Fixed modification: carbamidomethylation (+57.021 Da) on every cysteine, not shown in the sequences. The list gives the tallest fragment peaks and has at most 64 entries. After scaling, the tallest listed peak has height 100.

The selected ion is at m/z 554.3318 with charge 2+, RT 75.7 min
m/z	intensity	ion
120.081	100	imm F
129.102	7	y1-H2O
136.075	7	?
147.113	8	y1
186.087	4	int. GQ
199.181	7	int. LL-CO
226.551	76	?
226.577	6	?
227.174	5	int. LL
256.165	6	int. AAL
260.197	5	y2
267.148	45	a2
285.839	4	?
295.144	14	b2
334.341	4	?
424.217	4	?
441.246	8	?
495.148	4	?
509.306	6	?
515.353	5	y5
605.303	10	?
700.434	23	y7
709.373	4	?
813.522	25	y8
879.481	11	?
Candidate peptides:
- FFLGQAALLK (99%)
Modifications: none; Elemental formula: C55H86N12O12; Calculated monoisotopic mass: 1106.6488 Da; Precursor mass error: +0.2 ppm; Intensity explained: 64%; Backbone bonds with an ion: 5 of 9; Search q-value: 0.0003; Neutral mass: 1106.649 Da; Stretches of unproven order: G4-Q5, A6-L8

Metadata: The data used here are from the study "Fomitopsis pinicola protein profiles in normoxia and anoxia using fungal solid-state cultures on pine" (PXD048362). Sample species: Fomitopsis pinicola. Digestion protease: trypsin. The instrument used was Orbitrap Exploris 480.